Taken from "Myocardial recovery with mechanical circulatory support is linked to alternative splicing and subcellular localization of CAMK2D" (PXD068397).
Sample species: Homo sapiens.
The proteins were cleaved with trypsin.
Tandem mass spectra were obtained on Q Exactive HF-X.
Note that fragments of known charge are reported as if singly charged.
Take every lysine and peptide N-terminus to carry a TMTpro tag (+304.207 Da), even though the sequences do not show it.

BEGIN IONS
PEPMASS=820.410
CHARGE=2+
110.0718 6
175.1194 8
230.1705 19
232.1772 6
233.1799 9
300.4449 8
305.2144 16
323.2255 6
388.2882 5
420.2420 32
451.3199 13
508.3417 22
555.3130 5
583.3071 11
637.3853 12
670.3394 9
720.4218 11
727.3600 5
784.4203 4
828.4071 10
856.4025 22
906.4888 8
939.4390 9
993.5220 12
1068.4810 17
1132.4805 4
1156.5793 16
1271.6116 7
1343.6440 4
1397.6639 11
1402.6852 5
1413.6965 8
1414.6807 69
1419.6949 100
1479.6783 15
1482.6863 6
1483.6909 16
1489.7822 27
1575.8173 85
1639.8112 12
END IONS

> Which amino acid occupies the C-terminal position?
The residue is lysine (K).

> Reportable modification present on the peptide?
Affirmative: oxidation on M6.

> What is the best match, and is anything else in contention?
- DYSGEM(+15.99)EGK (99%)

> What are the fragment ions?
intact tag	305.2144
b(1)	420.2420
y(1)	451.3199
y(2)	508.3417
a(2)	555.3130
b(2)	583.3071
y(3)	637.3853
b(3)	670.3394
y(4)-CH4SO	720.4218
b(4)	727.3600
y(4)	784.4203
a(5)	828.4071
b(5)	856.4025
y(6)-CH4SO	906.4888
b(6)-CH4SO	939.4390
y(7)-CH4SO	993.5220
b(7)-CH4SO	1068.4810
b(7)	1132.4805
y(8)-CH4SO	1156.5793
p	1639.8112

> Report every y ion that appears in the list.
y1, y2, y3 and y4.